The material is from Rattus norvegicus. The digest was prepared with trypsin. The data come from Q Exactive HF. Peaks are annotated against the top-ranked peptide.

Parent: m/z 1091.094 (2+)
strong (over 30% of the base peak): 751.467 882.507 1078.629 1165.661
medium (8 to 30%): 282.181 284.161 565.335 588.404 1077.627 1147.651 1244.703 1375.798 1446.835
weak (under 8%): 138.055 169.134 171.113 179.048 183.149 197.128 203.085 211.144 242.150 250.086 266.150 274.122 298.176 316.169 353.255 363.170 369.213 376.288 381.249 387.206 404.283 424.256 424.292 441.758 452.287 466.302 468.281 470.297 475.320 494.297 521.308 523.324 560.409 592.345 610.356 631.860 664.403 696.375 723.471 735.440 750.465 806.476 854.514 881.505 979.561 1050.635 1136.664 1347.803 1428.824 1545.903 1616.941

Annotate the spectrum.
{"169.134": "PV-CO internal", "171.113": "AV internal", "179.048": "y1", "183.149": "PL-CO internal", "197.128": "PV internal", "203.085": "AM internal", "211.144": "PL internal", "242.150": "AVA internal", "250.086": "y2", "266.150": "PVS-H2O internal", "274.122": "AAM internal", "282.181": "PLA internal", "284.161": "PVS internal", "298.176": "SPL internal", "316.169": "AML internal", "363.170": "y3", "369.213": "SPLA internal", "376.288": "a1", "381.249": "PLAV internal", "387.206": "AAML internal", "404.283": "b1", "452.287": "PLAVA internal", "475.320": "b2", "494.297": "PVSPL internal", "523.324": "PLAVAA internal", "560.409": "a3", "565.335": "PVSPLA internal", "588.404": "b3", "723.471": "a4", "751.467": "b4", "854.514": "a5", "882.507": "b5", "979.561": "b6", "1050.635": "a7", "1078.629": "b7", "1147.651": "b8-H2O", "1165.661": "b8", "1244.703": "b9-H2O", "1347.803": "a10", "1375.798": "b10", "1428.824": "b11-H2O", "1446.835": "b11", "1545.903": "b12", "1616.941": "b13"}

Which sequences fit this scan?
1) [TMTpro]-VAIYMPVSPLAVAAMLAC[Carbamidomethyl] (confidence 99%)